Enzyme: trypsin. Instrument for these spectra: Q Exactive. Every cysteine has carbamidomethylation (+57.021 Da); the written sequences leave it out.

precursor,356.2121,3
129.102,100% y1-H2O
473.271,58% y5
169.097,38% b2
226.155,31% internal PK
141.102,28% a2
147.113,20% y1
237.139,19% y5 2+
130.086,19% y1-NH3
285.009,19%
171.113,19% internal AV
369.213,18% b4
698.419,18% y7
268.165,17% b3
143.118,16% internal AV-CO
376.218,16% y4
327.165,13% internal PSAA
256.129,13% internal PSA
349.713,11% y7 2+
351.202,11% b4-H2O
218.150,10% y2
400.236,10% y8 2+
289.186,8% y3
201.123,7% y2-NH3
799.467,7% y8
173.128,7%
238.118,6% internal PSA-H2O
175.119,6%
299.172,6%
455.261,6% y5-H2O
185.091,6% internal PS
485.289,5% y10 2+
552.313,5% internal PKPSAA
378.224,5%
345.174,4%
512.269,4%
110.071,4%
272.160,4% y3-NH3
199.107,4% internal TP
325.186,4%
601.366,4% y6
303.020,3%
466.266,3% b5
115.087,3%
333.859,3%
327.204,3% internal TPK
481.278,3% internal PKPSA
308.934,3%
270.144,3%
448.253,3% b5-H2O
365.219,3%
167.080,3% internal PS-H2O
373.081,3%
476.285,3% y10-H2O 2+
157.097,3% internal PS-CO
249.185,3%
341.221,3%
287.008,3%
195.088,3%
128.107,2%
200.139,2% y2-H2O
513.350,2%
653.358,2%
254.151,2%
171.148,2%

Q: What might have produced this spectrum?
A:
  PAVTPKPSAAK (prob. 0.90)
  APVTPRGRGR (prob. 0.05)
Different peptides fit this precursor.